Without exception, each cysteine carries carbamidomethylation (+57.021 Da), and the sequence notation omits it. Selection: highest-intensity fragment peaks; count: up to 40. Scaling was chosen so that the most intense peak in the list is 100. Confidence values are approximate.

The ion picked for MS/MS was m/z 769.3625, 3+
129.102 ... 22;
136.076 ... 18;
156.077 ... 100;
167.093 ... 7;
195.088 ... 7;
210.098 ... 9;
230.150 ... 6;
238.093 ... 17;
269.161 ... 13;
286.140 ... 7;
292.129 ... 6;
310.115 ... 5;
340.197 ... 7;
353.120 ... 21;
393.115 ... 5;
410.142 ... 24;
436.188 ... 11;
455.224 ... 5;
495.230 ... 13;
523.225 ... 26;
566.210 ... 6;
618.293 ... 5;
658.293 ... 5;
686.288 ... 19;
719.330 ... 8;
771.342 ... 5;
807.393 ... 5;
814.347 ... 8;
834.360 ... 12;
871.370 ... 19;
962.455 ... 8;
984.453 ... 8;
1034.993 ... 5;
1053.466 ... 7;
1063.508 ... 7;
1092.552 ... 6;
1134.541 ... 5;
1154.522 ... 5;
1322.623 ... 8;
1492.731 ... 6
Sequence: (+43.01)-GHDGLYQGLSTATKDTYDALH (confident)
Modified residues: carbamylation on the N-terminus
Elemental formula: C99H148N28O36
Calculated mass: 2305.0611 Da
Mass error: +2.0 ppm
Explained intensity: 87%
Backbone bonds with an ion: 18 of 20
Taxon: Homo sapiens
Neutral mass: 2305.066 Da
Residues the ladder does not order: G1-H2, S10-T11
Fragment assignments:
Y immonium 136.076
y1 156.077
a2 210.098
internal TK 230.150
b2 238.093
y2 269.161
internal DGL 286.140
internal YQ 292.129
internal HDG 310.115
y3 340.197
b3 353.120
b4 410.142
b8++ 436.188
y4 455.224
a5 495.230
b5 523.225
y5 618.293
a6 658.293
b6 686.288
y6 719.330
b7 814.347
y7 834.360
b8 871.370
y8 962.455
b9 984.453
y19++ 1034.993
b10-H2O 1053.466
y9 1063.508
y10 1134.541
b11-H2O 1154.522
y12 1322.623
y14 1492.731

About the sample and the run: Species of origin: Homo sapiens. Sample details: clinical group: histologically normal; time: adult; material: natural killer cells; extract: basic reversed-phase peptide fractionation; method: basic reversed-phase fractionation, LTQ Orbitrap Elite; fraction: 09. Fragmentation by HCD.